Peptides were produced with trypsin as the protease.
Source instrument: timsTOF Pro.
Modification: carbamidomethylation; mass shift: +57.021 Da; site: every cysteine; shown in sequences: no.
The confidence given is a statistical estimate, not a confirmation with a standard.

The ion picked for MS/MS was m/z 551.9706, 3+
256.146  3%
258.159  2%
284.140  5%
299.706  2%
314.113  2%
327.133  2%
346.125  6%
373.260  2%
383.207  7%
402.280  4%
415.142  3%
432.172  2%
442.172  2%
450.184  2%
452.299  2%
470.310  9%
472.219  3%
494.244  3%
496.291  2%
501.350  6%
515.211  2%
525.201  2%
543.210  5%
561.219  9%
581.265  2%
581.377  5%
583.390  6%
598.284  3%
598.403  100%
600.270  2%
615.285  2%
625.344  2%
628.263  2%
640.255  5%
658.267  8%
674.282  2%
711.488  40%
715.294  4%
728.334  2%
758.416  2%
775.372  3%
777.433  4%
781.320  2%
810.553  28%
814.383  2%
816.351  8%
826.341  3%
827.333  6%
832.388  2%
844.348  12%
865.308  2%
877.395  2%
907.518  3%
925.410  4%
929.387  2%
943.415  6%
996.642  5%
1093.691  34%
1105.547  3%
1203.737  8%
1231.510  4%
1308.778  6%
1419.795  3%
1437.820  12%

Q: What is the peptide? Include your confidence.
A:
- TDESQPWVLPVVRK (confidence 99%)

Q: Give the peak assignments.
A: 256.146 (int(PW-CO)); 284.140 (int(PW)); 299.706 (y_5^2); 346.125 (b_3); 383.207 (int(PWV)); 402.280 (y_3); 415.142 (b_4-H2O); 452.299 (int(PVVR)); 496.291 (int(PWVL)); 501.350 (y_4); 543.210 (b_5-H2O); 561.219 (b_5); 581.377 (y_5-NH3); 598.403 (y_5); 640.255 (b_6-H2O); 658.267 (b_6); 711.488 (y_6); 810.553 (y_7); 816.351 (a_7); 826.341 (b_7-H2O); 844.348 (b_7); 925.410 (b_8-H2O); 943.415 (b_8); 996.642 (y_8); 1093.691 (y_9); 1308.778 (y_11); 1437.820 (y_12)

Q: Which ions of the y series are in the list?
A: y3, y4, y5, y6, y7, y8, y9, y11 and y12.

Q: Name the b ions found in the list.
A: b3, b5, b6, b7 and b8.

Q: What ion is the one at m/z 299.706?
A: Identity of m/z 299.706: y_5^2 - the last 5 residues (PVVRK), charge 2+.